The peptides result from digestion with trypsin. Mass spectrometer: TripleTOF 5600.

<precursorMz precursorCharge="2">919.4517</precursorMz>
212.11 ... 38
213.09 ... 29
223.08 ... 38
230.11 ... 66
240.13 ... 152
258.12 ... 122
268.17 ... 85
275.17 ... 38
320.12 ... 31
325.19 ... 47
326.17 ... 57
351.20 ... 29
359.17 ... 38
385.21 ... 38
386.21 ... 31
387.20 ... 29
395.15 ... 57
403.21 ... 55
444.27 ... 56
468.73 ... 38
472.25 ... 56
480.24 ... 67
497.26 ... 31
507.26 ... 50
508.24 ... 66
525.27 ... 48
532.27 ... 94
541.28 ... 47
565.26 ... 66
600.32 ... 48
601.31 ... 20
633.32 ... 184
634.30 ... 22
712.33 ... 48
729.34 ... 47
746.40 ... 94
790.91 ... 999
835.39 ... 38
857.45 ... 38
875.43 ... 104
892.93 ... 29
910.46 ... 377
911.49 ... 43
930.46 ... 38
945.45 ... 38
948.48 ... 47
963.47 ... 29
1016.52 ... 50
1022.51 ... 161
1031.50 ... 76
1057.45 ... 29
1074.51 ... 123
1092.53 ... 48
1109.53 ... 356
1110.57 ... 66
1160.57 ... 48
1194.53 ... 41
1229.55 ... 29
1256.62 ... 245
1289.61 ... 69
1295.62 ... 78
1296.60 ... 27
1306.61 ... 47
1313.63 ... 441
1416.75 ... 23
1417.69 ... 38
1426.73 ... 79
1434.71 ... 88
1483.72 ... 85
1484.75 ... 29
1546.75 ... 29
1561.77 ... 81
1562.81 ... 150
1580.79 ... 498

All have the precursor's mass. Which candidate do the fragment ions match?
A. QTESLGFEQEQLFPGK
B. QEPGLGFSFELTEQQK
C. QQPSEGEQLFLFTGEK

B

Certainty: 99%
Matched peaks:
  275.17 y(2)
  532.27 y(4)
  633.32 y(5)
  746.40 y(6)
  875.43 y(7)
  1022.51 y(8)
  1109.53 y(9)
  1256.62 y(10)
  1313.63 y(11)
  1426.73 y(12)
  1483.72 y(13)
  1580.79 y(14)
  790.91 y(14)++
  525.27 b(5)
  729.34 b(7)
  963.47 b(9)
  1306.61 b(12)
  1092.53 y(9)-NH3
  1295.62 y(11)-H2O
  1296.60 y(11)-NH3
  1562.81 y(14)-H2O
  395.15 b(4)-NH3
  507.26 b(5)-H2O
  508.24 b(5)-NH3
  565.26 b(6)-NH3
  712.33 b(7)-NH3
  945.45 b(9)-H2O
  1074.51 b(10)-H2O
  1289.61 b(12)-NH3
  1417.69 b(13)-H2O
  230.11 a(2)
  910.46 precursor-H2O++
  325.19 internal PGLG
  472.25 internal PGLGF